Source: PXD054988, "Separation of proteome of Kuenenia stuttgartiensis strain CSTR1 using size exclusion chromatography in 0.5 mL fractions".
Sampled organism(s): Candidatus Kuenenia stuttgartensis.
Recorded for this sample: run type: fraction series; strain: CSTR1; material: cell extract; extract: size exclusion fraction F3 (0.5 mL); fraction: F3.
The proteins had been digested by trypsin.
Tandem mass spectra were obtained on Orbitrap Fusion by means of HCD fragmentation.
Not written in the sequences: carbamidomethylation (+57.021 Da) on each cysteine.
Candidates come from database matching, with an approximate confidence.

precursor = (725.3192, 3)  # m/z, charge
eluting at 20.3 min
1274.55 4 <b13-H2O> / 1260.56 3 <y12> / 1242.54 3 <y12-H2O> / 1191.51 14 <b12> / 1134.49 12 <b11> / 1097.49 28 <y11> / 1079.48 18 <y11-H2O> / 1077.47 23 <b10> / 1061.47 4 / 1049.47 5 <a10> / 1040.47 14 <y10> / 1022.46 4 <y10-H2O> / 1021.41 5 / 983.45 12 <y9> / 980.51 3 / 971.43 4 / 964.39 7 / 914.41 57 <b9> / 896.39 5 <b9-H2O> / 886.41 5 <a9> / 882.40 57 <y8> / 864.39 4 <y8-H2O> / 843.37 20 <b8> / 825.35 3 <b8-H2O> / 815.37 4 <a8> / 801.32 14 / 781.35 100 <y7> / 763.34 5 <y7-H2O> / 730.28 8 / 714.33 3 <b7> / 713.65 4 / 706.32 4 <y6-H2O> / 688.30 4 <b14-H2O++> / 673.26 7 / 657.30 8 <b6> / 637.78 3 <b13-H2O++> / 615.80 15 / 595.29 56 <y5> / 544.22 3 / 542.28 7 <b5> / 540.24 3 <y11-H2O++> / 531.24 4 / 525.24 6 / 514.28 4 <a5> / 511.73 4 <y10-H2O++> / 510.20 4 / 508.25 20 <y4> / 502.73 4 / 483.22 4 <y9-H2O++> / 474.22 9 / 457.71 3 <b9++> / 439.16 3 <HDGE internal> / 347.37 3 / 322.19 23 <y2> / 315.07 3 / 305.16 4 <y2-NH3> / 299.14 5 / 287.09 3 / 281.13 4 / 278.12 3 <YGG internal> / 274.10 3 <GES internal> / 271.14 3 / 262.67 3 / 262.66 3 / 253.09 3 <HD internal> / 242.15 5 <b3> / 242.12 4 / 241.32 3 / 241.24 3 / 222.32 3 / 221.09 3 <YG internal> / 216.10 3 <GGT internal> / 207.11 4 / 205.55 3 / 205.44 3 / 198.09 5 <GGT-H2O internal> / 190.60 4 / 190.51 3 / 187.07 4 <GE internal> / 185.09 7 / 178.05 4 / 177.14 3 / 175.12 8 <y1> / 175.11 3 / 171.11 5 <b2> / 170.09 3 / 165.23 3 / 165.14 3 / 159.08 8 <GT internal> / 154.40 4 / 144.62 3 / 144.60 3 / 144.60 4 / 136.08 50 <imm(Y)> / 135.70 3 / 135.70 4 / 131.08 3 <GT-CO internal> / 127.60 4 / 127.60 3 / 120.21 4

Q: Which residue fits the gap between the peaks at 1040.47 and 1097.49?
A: The peaks are 57.02 apart, matching glycine (G) with residue mass 57.02.

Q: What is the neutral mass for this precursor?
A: Neutral mass = 3 × (m/z − 1.00728) = 2172.936 Da.

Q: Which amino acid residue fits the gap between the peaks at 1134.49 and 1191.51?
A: The spacing of 57.02 matches glycine (G), whose residue mass is 57.02.

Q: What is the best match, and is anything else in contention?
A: IGAYHDGEAYGGTTGESGEFR
Conf.: very strong, 99%

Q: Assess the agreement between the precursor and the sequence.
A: Computed m/z 725.3189, giving +0.4 ppm error.

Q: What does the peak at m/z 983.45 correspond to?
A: Identity of m/z 983.45: y9 - the last 9 residues (TTGESGEFR), charge 1+.

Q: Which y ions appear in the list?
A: y1, y2, y4, y5, y7, y8, y9, y10, y11 and y12.